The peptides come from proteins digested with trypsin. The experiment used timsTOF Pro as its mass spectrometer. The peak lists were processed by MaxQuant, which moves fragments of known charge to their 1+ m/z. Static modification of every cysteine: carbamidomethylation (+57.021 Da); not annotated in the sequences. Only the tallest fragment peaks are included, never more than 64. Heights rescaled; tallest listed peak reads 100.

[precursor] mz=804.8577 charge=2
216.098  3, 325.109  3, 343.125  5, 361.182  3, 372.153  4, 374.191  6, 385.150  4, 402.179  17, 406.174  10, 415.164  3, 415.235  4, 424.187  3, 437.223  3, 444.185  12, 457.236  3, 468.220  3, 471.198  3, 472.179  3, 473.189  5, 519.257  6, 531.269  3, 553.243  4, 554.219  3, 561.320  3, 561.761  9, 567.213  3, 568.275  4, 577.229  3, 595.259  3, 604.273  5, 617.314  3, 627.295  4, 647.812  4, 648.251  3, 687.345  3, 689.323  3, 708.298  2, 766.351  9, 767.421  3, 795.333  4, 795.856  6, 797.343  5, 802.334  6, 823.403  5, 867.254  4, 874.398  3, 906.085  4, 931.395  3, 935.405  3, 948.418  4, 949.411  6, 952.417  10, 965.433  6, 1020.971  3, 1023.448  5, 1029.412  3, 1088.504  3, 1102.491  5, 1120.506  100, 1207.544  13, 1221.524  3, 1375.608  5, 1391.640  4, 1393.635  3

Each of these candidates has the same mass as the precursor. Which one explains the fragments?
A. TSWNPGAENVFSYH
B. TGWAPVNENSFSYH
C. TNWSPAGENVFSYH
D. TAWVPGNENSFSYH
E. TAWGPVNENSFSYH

Candidate C: TNWSPAGENVFSYH. Ion types: b and y; matched: 5 for A, 2 for B, 11 for C, 2 for D and 2 for E.

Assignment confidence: 99%
Peak labels: 216.10 is b2; 372.15 is int. AGEN; 385.15 is b3-NH3; 402.18 is b3; 406.17 is y3; 471.20 is b4-H2O; 472.18 is b4-NH3; 553.24 is y4; 568.28 is int. PAGENV; 595.26 is y11-H2O++; 604.27 is y11++; 766.35 is y6; 795.86 is precursor-H2O++; 935.41 is y8-NH3; 952.42 is y8; 1023.45 is y9; 1102.49 is y10-H2O; 1120.51 is y10; 1207.54 is y11; 1375.61 is y12-H2O; 1393.64 is y12